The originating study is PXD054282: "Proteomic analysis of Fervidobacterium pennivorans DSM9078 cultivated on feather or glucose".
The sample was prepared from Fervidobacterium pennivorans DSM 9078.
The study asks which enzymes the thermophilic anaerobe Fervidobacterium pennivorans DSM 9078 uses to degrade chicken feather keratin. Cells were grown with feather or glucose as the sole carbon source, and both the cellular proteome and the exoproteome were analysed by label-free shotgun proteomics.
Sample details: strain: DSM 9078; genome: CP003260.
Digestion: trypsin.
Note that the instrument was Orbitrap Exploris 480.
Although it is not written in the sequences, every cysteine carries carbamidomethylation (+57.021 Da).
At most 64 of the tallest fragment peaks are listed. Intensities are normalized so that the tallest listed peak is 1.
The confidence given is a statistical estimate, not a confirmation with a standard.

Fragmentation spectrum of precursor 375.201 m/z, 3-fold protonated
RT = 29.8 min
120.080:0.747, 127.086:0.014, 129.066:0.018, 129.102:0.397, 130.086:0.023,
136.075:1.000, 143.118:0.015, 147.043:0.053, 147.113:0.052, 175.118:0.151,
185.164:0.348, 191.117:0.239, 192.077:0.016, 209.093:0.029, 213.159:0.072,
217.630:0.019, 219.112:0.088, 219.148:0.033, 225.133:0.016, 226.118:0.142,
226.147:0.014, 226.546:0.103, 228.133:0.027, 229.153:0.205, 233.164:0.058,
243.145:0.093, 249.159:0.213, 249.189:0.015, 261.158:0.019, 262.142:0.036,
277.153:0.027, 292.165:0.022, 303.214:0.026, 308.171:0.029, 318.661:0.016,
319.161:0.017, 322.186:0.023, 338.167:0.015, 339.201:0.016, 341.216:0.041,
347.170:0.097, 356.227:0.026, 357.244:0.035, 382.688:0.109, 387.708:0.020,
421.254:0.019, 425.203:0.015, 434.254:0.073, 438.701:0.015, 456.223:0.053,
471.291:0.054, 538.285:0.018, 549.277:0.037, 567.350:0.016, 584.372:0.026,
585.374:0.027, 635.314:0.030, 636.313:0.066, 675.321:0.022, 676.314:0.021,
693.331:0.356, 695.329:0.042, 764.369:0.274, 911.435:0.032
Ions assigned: 120.080 = imm(F), 129.066 = int AG, 175.118 = y1, 185.164 = a2, 191.117 = int FA-CO, 213.159 = b2, 217.630 = y3(2+), 219.112 = int FA, 233.164 = int IF-CO, 261.158 = int IF, 303.214 = y2, 318.661 = y5(2+), 338.167 = y6-H2O(2+), 347.170 = y6(2+), 382.688 = y7(2+), 434.254 = y3, 456.223 = y8(2+), 549.277 = y4, 636.313 = y5, 675.321 = y6-H2O, 693.331 = y6, 764.369 = y7, 911.435 = y8
Possible peptides:
  VIFAGSDMKR, 99%
Modifications: none; Molecular formula: C49H82N14O14S; Calculated monoisotopic mass: 1122.5856 Da; Backbone bonds with an ion: 8 of 9; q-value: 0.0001; Neutral mass: 1122.581 Da